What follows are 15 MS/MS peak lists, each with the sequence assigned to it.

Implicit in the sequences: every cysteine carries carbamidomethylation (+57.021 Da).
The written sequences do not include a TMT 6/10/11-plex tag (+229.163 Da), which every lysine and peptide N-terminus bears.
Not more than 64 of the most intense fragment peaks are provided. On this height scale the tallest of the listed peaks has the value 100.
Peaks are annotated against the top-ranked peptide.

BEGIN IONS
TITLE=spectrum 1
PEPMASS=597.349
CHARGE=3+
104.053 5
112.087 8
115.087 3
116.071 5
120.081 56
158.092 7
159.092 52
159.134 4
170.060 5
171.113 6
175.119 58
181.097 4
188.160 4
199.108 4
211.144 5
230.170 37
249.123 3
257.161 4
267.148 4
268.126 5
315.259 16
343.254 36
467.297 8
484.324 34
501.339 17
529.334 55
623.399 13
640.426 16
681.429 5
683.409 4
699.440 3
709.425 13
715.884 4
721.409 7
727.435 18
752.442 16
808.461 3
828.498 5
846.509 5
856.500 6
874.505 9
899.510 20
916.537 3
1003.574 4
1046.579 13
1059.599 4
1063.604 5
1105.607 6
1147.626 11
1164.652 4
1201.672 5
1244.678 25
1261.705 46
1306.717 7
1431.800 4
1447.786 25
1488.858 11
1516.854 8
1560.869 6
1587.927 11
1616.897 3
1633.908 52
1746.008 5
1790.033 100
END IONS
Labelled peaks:
175.119,y1 +R
484.324,y4 +PLV
640.426,y5 +R
916.537,y7 +FE
1063.604,y8 +F
1164.652,y9 +T
1261.705,y10 +P
1447.786,y11 +W
343.254,b1 +L
529.334,b2 +W
727.435,b4 +PT
874.505,b5 +F
1306.717,b8 +FER
1516.854,b10 +PL
808.461,b11^2 +V
158.092,y1-NH3
257.161,y2-NH3
467.297,y4-NH3
623.399,y5-NH3
752.442,y6-NH3
899.510,y7-NH3
1046.579,y8-NH3
1147.626,y9-NH3
1244.678,y10-NH3
715.884,y11-NH3^2
709.425,b4-H2O
856.500,b5-H2O
315.259,a1
501.339,a2
699.440,a4
846.509,a5
1488.858,a10
1790.033,precursor
171.113,PT-CO internal
181.097,PT-H2O internal
199.108,PT internal
211.144,PL internal
249.123,TF internal
112.087,Imm-R-NH3
120.081,Imm-F
159.092,Imm-W
230.170,cleaved tag
Plausible peptides:
- LWPTFFERPLVR [99%]

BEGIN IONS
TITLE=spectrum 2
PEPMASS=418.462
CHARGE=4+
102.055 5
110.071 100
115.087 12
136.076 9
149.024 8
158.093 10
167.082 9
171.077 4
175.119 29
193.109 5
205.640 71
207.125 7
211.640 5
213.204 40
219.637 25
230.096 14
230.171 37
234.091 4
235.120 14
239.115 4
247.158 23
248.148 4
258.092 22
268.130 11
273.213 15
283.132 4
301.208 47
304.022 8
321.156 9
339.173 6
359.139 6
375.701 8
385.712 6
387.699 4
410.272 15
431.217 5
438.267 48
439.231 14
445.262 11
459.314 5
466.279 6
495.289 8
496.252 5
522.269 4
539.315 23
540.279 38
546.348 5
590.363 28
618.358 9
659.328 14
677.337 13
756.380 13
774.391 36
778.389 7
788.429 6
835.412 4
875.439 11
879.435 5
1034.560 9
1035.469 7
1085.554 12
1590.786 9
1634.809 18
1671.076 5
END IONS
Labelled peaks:
175.119,y1 +R
439.231,y3 +TY
540.279,y4 +T
677.337,y5 +H
339.173,y5^2
774.391,y6 +P
387.699,y6^2
875.439,y7 +T
1035.469,y8 +C
301.208,b1 +A
438.267,b2 +H
219.637,b2^2
539.315,b3 +T
158.093,y1-NH3
321.156,y2-NH3
522.269,y4-H2O
659.328,y5-H2O
756.380,y6-H2O
618.358,b4-H2O
778.389,b5-H2O
879.435,b6-H2O
273.213,a1
410.272,a2
207.125,PH-CO internal
230.096,PC-CO internal
235.120,PH internal
239.115,HT internal
258.092,PC internal
359.139,TPC internal
110.071,Imm-H
136.076,Imm-Y
230.171,cleaved tag
Plausible peptides:
- AHTPCTPHTTYR [99%]

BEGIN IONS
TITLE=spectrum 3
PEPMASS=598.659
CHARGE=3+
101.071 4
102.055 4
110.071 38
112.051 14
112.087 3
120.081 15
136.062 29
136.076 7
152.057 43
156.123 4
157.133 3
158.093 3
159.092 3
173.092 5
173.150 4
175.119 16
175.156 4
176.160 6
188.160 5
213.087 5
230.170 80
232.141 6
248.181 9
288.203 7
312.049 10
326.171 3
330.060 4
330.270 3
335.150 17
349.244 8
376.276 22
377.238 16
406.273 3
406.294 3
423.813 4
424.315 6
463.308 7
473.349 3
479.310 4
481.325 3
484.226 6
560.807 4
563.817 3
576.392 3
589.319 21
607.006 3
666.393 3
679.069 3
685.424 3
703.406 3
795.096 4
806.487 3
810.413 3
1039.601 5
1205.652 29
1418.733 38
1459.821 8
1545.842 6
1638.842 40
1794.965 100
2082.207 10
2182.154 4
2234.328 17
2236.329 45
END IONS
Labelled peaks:
175.119,y1 +R
335.150,y2 +C
1205.652,y8
377.238,b1 +F
589.319,b3 +PD
1459.821,b9
158.093,y1-NH3
349.244,a1
102.055,Imm-E
112.087,Imm-R-NH3
120.081,Imm-F
230.170,cleaved tag
Plausible peptides:
- FPDLAAEKECR [90%]

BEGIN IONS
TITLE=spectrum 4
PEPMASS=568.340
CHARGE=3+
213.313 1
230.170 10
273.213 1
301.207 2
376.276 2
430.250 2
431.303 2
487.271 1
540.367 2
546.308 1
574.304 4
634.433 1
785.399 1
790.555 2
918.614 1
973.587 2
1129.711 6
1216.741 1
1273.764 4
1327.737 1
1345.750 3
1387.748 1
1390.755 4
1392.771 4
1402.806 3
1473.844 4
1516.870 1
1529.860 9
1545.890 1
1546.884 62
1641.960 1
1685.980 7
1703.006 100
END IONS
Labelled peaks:
376.276,y1 +K
790.555,y3 +GK
918.614,y4 +Q
1129.711,y6 +PN
1216.741,y7 +S
1273.764,y8 +G
1402.806,y9 +E
301.207,b1 +A
430.250,b2 +E
487.271,b3 +G
574.304,b4 +S
785.399,b6 +PN
1327.737,b9 +QGK
273.213,a1
546.308,a4
1703.006,precursor
230.170,cleaved tag
Plausible peptides:
- AEGSPNQGKK [90%]

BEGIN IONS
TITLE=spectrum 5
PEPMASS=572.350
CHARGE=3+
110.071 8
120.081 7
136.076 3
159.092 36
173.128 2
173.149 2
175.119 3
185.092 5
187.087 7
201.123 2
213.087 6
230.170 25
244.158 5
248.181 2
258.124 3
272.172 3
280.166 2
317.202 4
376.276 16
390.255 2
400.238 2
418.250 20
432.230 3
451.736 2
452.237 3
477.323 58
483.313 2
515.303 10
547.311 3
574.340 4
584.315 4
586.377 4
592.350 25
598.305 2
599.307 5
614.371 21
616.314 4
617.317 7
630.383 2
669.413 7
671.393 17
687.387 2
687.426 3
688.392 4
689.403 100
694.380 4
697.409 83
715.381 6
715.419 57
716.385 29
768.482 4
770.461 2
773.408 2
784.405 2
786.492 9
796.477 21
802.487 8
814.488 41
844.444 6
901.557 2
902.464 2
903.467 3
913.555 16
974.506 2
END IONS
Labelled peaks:
376.276,y1 +K
477.323,y2 +T
592.350,y3 +D
689.403,y4 +P
802.487,y5 +L
901.557,y6 +V
317.202,b1 +S
418.250,b2 +T
515.303,b3 +P
614.371,b4 +V
715.419,b5 +T
814.488,b6 +V
913.555,b7 +V
574.340,y3-H2O
671.393,y4-H2O
400.238,b2-H2O
697.409,b5-H2O
796.477,b6-H2O
390.255,a2
586.377,a4
687.426,a5
786.492,a6
173.128,VT-CO internal
185.092,PD-CO internal
201.123,VT internal
213.087,PD internal
230.170,cleaved tag
Plausible peptides:
- STPVTVVLPDTK [99%]

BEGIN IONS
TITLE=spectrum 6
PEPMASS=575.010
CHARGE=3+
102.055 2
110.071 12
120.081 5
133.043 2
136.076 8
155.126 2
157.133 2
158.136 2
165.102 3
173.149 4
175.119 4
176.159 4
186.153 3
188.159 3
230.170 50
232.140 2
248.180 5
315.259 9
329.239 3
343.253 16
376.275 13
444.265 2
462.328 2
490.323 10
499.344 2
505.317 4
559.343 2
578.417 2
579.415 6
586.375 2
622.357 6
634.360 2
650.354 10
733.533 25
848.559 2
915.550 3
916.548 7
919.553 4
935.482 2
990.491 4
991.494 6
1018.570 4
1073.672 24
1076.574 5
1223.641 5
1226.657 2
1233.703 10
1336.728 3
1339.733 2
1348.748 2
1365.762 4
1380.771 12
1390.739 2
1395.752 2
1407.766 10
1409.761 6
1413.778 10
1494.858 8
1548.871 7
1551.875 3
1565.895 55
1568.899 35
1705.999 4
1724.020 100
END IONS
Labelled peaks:
376.275,y1 +K
733.533,y2 +K
848.559,y3 +D
1073.672,y5 +PQ
1233.703,y6 +C
1380.771,y7 +F
343.253,b1 +L
490.323,b2 +F
650.354,b3 +C
990.491,b6 +PQD
315.259,a1
462.328,a2
622.357,a3
120.081,Imm-F
133.043,Imm-C(cam)
230.170,cleaved tag
Plausible peptides:
- LFCPQDKK [99%]

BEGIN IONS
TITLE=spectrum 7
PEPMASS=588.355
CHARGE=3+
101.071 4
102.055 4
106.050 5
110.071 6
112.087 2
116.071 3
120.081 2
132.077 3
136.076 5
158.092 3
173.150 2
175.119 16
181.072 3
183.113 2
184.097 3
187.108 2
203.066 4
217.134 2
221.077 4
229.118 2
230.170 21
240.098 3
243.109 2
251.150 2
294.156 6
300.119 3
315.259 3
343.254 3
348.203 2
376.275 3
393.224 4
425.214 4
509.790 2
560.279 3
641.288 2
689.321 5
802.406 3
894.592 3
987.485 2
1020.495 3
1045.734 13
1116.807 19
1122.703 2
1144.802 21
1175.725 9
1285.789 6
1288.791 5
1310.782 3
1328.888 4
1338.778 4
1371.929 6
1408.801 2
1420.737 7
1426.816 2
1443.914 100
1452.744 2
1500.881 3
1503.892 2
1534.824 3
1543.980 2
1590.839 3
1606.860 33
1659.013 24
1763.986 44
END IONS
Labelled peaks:
106.050,y1 +S
221.077,y2 +D
1045.734,b3 +KKT
1144.802,b4 +V
1328.888,b6 +PS
1443.914,b7 +D
203.066,y2-H2O
1116.807,a4
300.119,PSD internal
230.170,cleaved tag
Plausible peptides:
- KKTVPSDVDS [99%]

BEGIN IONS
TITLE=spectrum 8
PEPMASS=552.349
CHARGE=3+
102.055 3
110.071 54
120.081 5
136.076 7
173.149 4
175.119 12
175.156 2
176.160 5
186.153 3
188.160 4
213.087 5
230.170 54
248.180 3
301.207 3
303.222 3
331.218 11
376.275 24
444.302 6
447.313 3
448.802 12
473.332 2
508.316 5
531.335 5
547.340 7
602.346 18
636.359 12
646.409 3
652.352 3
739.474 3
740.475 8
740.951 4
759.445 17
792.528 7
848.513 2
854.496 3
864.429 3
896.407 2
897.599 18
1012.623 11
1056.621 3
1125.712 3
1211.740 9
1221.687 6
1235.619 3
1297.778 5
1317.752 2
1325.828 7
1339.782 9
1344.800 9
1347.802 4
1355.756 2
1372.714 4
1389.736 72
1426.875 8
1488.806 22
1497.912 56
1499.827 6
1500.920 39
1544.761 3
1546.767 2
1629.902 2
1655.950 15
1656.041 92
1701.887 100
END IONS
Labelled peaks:
376.275,y1 +K
448.802,y3^2 +YK
1211.740,y6 +SLD
331.218,b1 +T
444.302,b2 +I
531.335,b3 +S
759.445,b5 +LD
303.222,a1
136.076,Imm-Y
230.170,cleaved tag
Plausible peptides:
- TISLDYKK [90%]

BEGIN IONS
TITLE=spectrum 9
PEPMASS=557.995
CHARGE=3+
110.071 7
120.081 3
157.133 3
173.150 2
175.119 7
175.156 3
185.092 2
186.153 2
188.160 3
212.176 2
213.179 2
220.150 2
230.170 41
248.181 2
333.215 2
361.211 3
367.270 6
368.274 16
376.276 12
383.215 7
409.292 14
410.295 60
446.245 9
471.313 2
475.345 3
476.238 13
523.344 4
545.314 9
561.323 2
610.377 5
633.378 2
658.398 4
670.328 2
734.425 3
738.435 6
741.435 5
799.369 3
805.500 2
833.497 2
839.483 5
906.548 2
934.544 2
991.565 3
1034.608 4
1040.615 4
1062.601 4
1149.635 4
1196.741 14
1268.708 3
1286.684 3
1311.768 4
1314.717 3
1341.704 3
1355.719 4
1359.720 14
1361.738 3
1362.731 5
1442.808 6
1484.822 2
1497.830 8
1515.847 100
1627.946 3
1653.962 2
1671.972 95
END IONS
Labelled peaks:
376.276,y1 +K
523.344,y2 +F
610.377,y3 +S
738.435,y5 +GA
839.483,y6 +T
1196.741,y7 +K
1311.768,y8 +D
361.211,b1 +M
476.238,b2 +D
833.497,b3 +K
934.544,b4 +T
991.565,b5 +G
1062.601,b6 +A
1149.635,b7 +S
333.215,a1
805.500,a3
906.548,a4
1034.608,a6
1671.972,precursor
120.081,Imm-F
230.170,cleaved tag
Plausible peptides:
- MDKTGASFK [99%]

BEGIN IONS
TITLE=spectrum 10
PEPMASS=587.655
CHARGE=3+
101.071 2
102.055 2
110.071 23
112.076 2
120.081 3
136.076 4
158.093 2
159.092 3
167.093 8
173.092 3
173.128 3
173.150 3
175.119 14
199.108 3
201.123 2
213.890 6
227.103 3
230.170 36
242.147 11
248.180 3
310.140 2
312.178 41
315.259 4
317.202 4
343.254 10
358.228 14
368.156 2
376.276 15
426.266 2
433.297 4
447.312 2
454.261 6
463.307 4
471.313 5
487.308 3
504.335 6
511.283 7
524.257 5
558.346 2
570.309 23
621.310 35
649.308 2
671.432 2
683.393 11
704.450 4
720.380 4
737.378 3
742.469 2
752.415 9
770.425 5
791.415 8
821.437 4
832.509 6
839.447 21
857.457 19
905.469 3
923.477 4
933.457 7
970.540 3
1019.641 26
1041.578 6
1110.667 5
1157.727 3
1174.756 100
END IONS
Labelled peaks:
175.119,y1 +R
312.178,y2 +H
524.257,y4 +PD
621.310,y5 +P
720.380,y6 +V
791.415,y7 +A
358.228,b1 +Q
570.309,b3 +PD
683.393,b4 +L
770.425,b5 +S
857.457,b6 +S
970.540,b7 +I
1041.578,b8 +A
158.093,y1-NH3
752.415,b5-H2O
839.447,b6-H2O
173.128,LS-CO internal
201.123,LS internal
310.140,PPD internal
101.071,Imm-Q
110.071,Imm-H
230.170,cleaved tag
Plausible peptides:
- QPDLSSIAVPPDHR [99%]

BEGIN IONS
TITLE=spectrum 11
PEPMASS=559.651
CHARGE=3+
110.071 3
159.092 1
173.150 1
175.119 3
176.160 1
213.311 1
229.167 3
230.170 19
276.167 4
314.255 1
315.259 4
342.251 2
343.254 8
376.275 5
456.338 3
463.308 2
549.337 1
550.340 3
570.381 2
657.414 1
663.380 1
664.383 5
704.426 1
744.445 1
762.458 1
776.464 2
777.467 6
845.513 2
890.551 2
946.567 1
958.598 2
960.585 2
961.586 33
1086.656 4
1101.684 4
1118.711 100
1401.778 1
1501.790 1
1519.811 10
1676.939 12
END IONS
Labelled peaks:
175.119,y1 +R
276.167,y2 +T
845.513,b3 +EKE
958.598,b4 +I
1086.656,b5 +Q
1401.778,b7 +WE
1676.939,precursor
159.092,Imm-W
230.170,cleaved tag
Plausible peptides:
- EKEIQWETR [90%]

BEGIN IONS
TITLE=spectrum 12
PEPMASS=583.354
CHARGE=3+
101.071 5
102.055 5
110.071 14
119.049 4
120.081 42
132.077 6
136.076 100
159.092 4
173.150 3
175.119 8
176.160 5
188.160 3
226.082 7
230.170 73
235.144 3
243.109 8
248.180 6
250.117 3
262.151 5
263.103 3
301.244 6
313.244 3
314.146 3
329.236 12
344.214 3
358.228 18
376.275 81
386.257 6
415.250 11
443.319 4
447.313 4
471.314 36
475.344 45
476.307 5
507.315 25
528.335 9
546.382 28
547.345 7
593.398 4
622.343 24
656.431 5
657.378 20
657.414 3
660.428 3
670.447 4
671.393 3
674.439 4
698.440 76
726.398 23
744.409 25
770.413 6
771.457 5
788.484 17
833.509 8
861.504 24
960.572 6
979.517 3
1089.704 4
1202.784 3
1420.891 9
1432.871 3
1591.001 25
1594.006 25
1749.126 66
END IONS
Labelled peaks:
376.275,y1 +K
475.344,y2 +V
546.382,y3 +A
674.439,y4 +Q
788.484,y5 +N
358.228,b1 +Q
471.314,b2 +I
698.440,b4 +LN
861.504,b5 +Y
960.572,b6 +V
656.431,y4-H2O
657.414,y4-NH3
771.457,y5-NH3
443.319,a2
670.447,a4
833.509,a5
243.109,NQ internal
314.146,NQA internal
101.071,Imm-Q
136.076,Imm-Y
230.170,cleaved tag
Plausible peptides:
- QILNYVNQAVK [99%]

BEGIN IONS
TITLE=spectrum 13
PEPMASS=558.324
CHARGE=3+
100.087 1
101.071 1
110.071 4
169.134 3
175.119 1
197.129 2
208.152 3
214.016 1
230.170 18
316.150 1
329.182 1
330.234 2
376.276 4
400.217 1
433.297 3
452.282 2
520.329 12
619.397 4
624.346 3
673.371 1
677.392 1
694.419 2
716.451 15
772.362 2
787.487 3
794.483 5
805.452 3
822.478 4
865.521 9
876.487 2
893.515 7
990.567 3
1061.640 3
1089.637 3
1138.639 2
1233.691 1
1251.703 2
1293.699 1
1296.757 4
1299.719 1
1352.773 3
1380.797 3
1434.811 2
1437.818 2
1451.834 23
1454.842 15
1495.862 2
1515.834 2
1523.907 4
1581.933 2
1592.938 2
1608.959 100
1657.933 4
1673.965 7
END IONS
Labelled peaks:
376.276,y1 +K
433.297,y2 +G
520.329,y3 +S
619.397,y4 +V
716.451,y5 +P
787.487,y6 +A
1296.757,y10
694.419,b4-CH4SO
822.478,b5-CH4SO
893.515,b6-CH4SO
990.567,b7-CH4SO
1089.637,b8-CH4SO
1233.691,b10-CH4SO
101.071,Imm-Q
230.170,cleaved tag
Plausible peptides:
- M(ox)RPQQAPVSGK [90%]

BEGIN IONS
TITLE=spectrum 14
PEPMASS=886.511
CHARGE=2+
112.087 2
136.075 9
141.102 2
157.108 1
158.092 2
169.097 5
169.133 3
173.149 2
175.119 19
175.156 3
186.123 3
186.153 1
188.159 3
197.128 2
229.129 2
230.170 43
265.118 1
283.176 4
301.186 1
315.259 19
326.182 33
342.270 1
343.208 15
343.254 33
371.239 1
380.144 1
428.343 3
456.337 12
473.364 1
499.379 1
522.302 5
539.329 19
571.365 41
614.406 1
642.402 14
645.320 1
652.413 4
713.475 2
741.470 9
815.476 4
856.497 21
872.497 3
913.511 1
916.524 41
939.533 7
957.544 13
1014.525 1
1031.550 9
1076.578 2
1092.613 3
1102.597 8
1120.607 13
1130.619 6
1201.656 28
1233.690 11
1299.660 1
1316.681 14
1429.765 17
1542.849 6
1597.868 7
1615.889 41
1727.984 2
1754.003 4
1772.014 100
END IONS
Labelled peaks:
175.119,y1 +R
343.208,y3 +PA
539.329,y5 +PV
652.413,y6 +I
815.476,y7 +Y
916.524,y8 +T
1031.550,y9 +D
1130.619,y10 +V
1201.656,y11 +A
1316.681,y12 +D
1429.765,y13 +L
343.254,b1 +L
456.337,b2 +L
571.365,b3 +D
642.402,b4 +A
741.470,b5 +V
856.497,b6 +D
957.544,b7 +T
1120.607,b8 +Y
1233.690,b9 +I
157.108,y1-H2O
158.092,y1-NH3
229.129,y2-NH3
326.182,y3-NH3
522.302,y5-NH3
1014.525,y9-NH3
1299.660,y12-NH3
939.533,b7-H2O
1102.597,b8-H2O
315.259,a1
428.343,a2
614.406,a4
713.475,a5
1092.613,a8
1772.014,precursor
141.102,PA-CO internal
169.097,PA internal
169.133,PV-CO internal
197.128,PV internal
265.118,TY internal
380.144,DTY internal
112.087,Imm-R-NH3
136.075,Imm-Y
230.170,cleaved tag
Plausible peptides:
- LLDAVDTYIPVPAR [99%]

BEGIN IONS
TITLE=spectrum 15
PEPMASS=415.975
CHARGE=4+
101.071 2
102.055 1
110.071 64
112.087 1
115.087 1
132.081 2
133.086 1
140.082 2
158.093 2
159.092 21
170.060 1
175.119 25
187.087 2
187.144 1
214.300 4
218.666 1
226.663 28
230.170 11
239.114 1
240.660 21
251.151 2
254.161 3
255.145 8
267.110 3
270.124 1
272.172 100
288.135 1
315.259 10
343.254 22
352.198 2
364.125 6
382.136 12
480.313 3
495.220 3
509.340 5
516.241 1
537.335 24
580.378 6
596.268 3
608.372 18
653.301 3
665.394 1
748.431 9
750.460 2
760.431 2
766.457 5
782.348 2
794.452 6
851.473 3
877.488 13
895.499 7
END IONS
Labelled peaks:
175.119,y1 +R
272.172,y2 +P
516.241,y4 +ED
653.301,y5 +H
343.254,b1 +L
480.313,b2 +H
240.660,b2^2
537.335,b3 +G
608.372,b4 +A
794.452,b5 +W
895.499,b6 +T
158.093,y1-NH3
254.161,y2-H2O
255.145,y2-NH3
877.488,b6-H2O
315.259,a1
509.340,a3
580.378,a4
766.457,a5
239.114,HE-CO internal
251.151,LH internal
267.110,HE internal
270.124,WT-H2O internal
288.135,WT internal
352.198,TLH internal
364.125,HED-H2O internal
382.136,HED internal
495.220,LHED internal
102.055,Imm-E
110.071,Imm-H
112.087,Imm-R-NH3
159.092,Imm-W
230.170,cleaved tag
Plausible peptides:
- LHGAWTLHEDPR [99%]

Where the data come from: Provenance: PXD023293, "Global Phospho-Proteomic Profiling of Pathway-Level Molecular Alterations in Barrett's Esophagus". Sample source (organism): Homo sapiens. Enzyme used for proteolysis: trypsin. Instrument of acquisition: Q Exactive HF-X. Multiply charged fragments may be listed at their singly charged m/z, since the data were charge-deconvoluted.